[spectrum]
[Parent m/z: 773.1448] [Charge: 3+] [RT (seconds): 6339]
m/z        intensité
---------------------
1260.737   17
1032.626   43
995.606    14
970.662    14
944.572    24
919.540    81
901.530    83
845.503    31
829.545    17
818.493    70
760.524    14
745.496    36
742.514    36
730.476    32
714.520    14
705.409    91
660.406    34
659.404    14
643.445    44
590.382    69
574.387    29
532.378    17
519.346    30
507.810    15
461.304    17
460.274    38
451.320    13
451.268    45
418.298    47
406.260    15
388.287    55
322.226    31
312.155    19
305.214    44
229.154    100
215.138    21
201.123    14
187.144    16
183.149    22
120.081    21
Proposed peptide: [+304.2071]-TLADLTLLDSPIK[+304.2071]VPL
Estimated probability: 99%
Runners-up: none
Elemental formula: C95[13C]14H187N19[15N]4O30
Calculated monoisotopic mass: 2316.4165 Da
Precursor mass error: -1.7 ppm
Share of listed intensity explained: 61%
Source protein: Apolipoprotein B-100 (APOB, P04114)
Species: Homo sapiens
Specificity: one end was not made by the enzyme
Marked peaks: internal-LT-CO (187.144) | internal-LT (215.138) | y2 (229.154) | whole tag (305.214) | b1 (406.260) | b2 (519.346) | internal-K[+304.2071]V (532.378) | b3 (590.382) | internal-PIK[+304.2071] (643.445) | b4 (705.409) | internal-SPIK[+304.2071] (730.476) | y4-H2O (742.514) | y4 (760.524) | b5 (818.493) | b6-H2O (901.530) | b6 (919.540) | y6 (970.662) | b13++ (995.606) | b7 (1032.626) | b9 (1260.737)

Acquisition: Sample species: Homo sapiens. The peptides come from proteins digested with trypsin. The instrument in this experiment was Orbitrap Exploris 480; ions were fragmented by HCD.